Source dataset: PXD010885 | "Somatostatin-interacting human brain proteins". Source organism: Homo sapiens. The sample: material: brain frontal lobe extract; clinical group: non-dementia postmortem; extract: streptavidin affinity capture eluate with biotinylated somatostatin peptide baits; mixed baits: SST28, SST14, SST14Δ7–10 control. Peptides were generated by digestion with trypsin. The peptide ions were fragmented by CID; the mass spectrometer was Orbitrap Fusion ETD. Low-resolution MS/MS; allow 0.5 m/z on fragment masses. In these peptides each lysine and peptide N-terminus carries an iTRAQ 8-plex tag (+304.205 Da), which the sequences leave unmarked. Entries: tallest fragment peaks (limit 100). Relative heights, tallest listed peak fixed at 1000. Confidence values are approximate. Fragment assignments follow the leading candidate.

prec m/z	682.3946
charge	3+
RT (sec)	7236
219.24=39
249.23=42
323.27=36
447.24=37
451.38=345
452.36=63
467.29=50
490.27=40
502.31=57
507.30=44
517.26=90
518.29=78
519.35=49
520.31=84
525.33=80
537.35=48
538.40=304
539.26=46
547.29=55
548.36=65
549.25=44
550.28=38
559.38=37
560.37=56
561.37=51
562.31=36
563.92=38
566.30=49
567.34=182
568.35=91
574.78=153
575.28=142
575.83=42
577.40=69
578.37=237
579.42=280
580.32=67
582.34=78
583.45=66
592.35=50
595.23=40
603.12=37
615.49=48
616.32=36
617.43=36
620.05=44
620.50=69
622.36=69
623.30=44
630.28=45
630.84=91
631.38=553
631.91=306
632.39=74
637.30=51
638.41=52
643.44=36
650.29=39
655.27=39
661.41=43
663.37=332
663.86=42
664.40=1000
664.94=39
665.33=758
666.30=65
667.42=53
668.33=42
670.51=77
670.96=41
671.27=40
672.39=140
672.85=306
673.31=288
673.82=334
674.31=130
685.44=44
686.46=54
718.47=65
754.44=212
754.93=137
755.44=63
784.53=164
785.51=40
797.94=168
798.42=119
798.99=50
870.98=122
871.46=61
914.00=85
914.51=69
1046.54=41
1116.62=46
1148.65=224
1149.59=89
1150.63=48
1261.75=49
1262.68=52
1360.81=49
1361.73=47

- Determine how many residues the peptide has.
  13 residues in total.

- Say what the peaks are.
  451.38 (y1 +K), 538.40 (y2 +S), 685.44 (y3 +F), 784.53 (y4 +V), 664.40 (y9(2+)), 718.47 (b4), 517.26 (b7(2+) +TDV), 1148.65 (b8 +D), 574.78 (b8(2+)), 1261.75 (b9 +I), 631.38 (b9(2+)), 1360.81 (b10 +V), 754.44 (b11(2+) +F), 797.94 (b12(2+) +S), 520.31 (y2-18), 452.36 (y1 13C), 539.26 (y2 13C), 785.51 (y4 13C), 1149.59 (b8 13C), 1361.73 (b10 13C)

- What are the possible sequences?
  NVTVTDVDIVFSK
Match probability: 99%

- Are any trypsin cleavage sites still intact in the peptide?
  Missed sites: 0.